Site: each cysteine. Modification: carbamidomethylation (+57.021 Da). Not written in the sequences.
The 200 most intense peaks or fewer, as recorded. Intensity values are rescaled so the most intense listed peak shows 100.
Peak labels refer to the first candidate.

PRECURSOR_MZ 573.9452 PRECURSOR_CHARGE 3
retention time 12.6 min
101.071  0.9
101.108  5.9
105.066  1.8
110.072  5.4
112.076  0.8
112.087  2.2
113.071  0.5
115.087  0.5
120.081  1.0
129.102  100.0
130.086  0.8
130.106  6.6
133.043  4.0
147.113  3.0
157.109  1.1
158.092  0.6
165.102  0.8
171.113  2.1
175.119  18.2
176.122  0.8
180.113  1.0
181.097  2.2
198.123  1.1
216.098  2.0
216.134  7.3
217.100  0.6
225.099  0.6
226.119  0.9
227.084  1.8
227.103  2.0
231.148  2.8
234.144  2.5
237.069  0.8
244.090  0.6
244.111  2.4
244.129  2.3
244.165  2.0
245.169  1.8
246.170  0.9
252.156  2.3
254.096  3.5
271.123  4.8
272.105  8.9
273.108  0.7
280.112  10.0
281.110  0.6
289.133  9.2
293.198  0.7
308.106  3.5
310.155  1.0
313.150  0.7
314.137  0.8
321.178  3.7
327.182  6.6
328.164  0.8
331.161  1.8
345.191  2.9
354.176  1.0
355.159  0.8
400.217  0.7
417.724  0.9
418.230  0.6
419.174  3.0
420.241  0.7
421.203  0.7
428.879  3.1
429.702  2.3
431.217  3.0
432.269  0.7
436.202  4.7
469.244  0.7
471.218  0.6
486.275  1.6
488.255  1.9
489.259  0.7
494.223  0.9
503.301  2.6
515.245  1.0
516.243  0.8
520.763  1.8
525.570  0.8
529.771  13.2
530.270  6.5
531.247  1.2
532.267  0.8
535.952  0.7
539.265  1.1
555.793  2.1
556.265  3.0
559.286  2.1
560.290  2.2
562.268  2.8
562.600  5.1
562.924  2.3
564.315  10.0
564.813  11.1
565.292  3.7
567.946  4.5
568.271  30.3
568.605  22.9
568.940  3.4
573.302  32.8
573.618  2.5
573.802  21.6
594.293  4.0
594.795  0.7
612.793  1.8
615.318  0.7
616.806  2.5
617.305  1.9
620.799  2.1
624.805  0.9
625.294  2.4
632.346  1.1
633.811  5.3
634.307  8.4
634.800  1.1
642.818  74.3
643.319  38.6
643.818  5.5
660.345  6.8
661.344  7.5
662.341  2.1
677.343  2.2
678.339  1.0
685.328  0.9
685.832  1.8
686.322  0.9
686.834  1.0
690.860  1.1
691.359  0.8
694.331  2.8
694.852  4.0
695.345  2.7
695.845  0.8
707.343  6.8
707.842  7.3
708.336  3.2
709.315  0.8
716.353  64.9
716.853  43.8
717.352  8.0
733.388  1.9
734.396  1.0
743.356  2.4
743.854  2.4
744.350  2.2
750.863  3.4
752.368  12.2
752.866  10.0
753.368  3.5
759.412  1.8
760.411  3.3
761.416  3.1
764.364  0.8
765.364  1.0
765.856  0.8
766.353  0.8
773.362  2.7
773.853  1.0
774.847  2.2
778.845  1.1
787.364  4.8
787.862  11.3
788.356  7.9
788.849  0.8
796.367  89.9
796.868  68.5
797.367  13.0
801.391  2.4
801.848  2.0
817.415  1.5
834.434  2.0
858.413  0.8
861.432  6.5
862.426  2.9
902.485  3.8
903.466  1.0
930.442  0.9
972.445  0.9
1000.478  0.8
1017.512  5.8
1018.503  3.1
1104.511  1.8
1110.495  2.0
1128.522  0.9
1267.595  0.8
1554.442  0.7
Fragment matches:
y1: 175.119
y3: 432.269
y4: 503.301
y4^2: 252.156
y5: 632.346
y6: 733.388
y7: 834.434
y7^2: 417.724
y9^2: 529.771
y10^2: 594.293
y11^2: 642.818
y11^3: 428.879
y12^2: 716.353
y13^2: 796.367
y13^3: 531.247
b2: 289.133
b3: 436.202
b8^2: 494.223
b13^2: 773.362
y1-H2O: 157.109
y1-NH3: 158.092
y4-NH3: 486.275
y5-NH3: 615.318
y7-NH3: 817.415
y9-H2O^2: 520.763
y11-NH3: 1267.595
y11-H2O^2: 633.811
y11-NH3^2: 634.307
y12-H2O^2: 707.343
y12-NH3^2: 707.842
y13-H2O^2: 787.364
y13-NH3^2: 787.862
b2-H2O: 271.123
b2-NH3: 272.105
b3-NH3: 419.174
b4-H2O: 515.245
b13-H2O^2: 764.364
a1: 101.108
precursor-H2O^3: 567.946
precursor-NH3^3: 568.271
internal SH: 225.099
internal PE: 227.103
internal CF-CO: 280.112
internal CF: 308.106
internal PES: 314.137
imm(H): 110.072
imm(R-NH3): 112.087
imm(F): 120.081
imm(C(cam)): 133.043
y1 M+1: 176.122
b2-NH3 M+1: 273.108
y9^2 M+1: 530.270
precursor-NH3^3 M+1: 568.605
precursor-NH3^3 M+2: 568.940
y10^2 M+1: 594.795
y11^2 M+1: 643.319
y11^2 M+2: 643.818
y12^2 M+1: 716.853
y12^2 M+2: 717.352
y6 M+1: 734.396
y13-NH3^2 M+1: 788.356
y13^2 M+1: 796.868
y13^2 M+2: 797.367
Leading candidate: KCFPESHTTEATRR - 99%
Mods: only the fixed ones | Formula: C71H114N24O24S | Precursor error: -1.2 ppm | Explained intensity: 60% | Cleavages seen: 11 of 13 | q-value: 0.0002

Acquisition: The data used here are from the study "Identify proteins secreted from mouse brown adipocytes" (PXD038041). The specimen is from Mus musculus. The study looked for proteins secreted by brown adipocytes that could drive browning of white fat. Serum-free conditioned medium from differentiated immortalized mouse brown adipocytes was concentrated and profiled by gel-based LC-MS/MS proteomics to catalogue secreted proteins. Conditions of this sample: strain: immortalized brown preadipocytes; material: conditioned medium of differentiated brown adipocytes; medium: serum-free medium, 24 h; extract: 3-kDa concentrated secreted proteins, in-gel tryptic digest. Cleavage enzyme: trypsin. The instrument used was Q Exactive.